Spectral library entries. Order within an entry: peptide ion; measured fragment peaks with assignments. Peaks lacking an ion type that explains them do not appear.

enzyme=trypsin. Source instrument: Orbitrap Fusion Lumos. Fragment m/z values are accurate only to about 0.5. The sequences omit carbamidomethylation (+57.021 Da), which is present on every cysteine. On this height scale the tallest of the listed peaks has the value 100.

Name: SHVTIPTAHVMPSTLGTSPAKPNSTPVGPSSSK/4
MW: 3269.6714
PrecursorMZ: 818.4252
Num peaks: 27
110.08 52 imm. H
129.16 54 y1-H2O
147.18 17 y1
197.15 9 a2
225.15 100 b2
234.16 8 y2
296.20 8 a3
321.13 9 y3
324.21 53 b3
407.21 36 b4-H2O
425.21 18 b4
472.80 74 b9++
505.21 19 y5
522.28 20 b10++
538.30 18 b5
562.22 40 y6
563.29 10 y6 M+1
635.29 9 b6
758.41 54 y8
759.34 29 y8 M+1
787.00 18 b15++
807.46 24 b8
850.07 18 y18++
859.54 8 y9
906.58 10 y19++
946.37 5 y10
957.04 5 y20++
Estimated probability: 0.99

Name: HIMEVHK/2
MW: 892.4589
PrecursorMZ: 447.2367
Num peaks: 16
129.05 17 y1-H2O
147.15 13 y1
223.16 100 a2
251.11 46 b2
266.19 21 y2-H2O
284.12 34 y2
364.23 12 b3-H2O
382.18 9 b3
383.30 40 y3
384.25 5 y3 M+1
511.26 25 b4
512.06 3 b4 M+1
610.40 31 b5
643.24 30 y5
738.43 10 y6-H2O
756.35 11 y6
Estimated probability: 0.99

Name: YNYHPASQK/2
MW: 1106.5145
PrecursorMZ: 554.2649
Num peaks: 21
110.08 33 imm. H
129.14 22 y1-H2O
147.13 17 y1
250.13 18 a2
257.13 9 y2-H2O
261.10 15 b2-NH3
278.03 50 b2
334.10 9 y6++
362.21 25 y3
433.20 13 y4
441.21 9 b3
512.23 14 y5-H2O
530.32 100 y5
550.24 17 a4
578.22 17 b4
649.30 23 y6-H2O
650.43 6 y6-H2O M+1
667.27 24 y6
830.41 17 y7
833.39 6 b7
961.32 3 b8
Estimated probability: 0.99

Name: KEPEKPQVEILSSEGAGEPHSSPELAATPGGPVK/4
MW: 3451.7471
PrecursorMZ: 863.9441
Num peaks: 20
129.10 100 y1-H2O
147.21 9 y1
229.17 11 y2-NH3 or y5++
240.17 47 b2-H2O
258.16 17 b2
325.08 10 y3-H2O
343.22 6 y3
355.18 10 b3
400.14 7 y4
468.97 7 b8++
533.55 10 b9++
554.32 61 y6
589.97 9 b10++
612.31 12 b5
655.33 10 y7
773.20 26 b22+++ or y16++
797.38 9 y9
936.37 5 b8
1223.83 2 y13
1293.66 2 y14-NH3
Estimated probability: 0.98

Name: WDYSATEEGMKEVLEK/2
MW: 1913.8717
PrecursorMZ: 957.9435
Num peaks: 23
129.15 47 y1-H2O
130.09 54 y1-NH3
136.06 57 imm. Y
147.16 31 y1
258.14 39 y2-H2O
276.17 24 y2
302.15 100 b2
389.21 28 y3
465.24 23 b3
488.31 35 y4
599.37 25 y5-H2O
617.32 31 y5
623.26 7 b5
682.30 14 y12++
726.06 16 y13++
745.37 21 y6
876.43 20 y7
915.43 4 y8-H2O
916.53 5 y8-NH3
933.41 16 y8
1191.61 4 y10
1292.56 7 y11
1450.65 2 y13
Estimated probability: 0.99

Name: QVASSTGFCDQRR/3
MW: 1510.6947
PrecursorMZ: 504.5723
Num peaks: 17
101.04 6 a1
120.11 5 imm. F
175.15 10 y1
200.06 17 a2
210.12 10 b2-H2O
228.13 5 b2
459.10 10 y3
469.63 13 y7++ or b9++
498.66 26 parent-H2O+++
511.52 9 y8-H2O++
520.25 16 y8++
563.73 22 y9++
607.25 40 y10++
634.08 14 y11-H2O++
642.83 100 y11++
692.21 9 y12++
778.47 2 b8
Estimated probability: 0.99